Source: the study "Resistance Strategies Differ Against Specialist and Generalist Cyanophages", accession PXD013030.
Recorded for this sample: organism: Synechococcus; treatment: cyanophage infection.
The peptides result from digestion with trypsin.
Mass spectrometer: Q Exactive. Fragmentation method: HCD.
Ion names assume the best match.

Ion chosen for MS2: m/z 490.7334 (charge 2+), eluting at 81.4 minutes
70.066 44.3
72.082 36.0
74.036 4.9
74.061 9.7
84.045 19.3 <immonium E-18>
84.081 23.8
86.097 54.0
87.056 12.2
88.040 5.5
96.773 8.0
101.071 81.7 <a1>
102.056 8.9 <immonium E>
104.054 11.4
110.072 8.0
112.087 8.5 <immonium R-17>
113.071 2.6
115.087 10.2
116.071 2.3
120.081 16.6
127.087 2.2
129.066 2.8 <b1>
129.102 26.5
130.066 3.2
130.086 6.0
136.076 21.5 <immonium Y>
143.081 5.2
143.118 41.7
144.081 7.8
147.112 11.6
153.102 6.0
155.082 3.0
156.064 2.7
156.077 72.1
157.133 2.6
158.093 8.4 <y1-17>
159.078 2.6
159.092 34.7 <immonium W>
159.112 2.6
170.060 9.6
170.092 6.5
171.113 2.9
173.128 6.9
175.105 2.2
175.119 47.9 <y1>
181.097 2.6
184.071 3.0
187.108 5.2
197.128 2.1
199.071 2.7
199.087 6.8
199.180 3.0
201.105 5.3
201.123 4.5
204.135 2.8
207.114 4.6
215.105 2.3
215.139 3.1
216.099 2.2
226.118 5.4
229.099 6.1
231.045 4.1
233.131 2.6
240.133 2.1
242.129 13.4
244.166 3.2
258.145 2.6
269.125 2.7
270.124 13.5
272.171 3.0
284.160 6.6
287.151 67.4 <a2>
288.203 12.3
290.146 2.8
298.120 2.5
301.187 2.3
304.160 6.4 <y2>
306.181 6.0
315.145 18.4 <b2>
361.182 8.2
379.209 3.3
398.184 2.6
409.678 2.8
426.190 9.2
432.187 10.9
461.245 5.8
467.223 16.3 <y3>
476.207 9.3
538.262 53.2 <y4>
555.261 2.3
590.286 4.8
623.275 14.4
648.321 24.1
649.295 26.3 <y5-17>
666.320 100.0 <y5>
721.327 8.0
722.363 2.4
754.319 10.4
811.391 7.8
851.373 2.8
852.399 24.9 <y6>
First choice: [Carbamidomethyl]-AWQAYER [80%]
Precursor neutral mass: 979.452 Da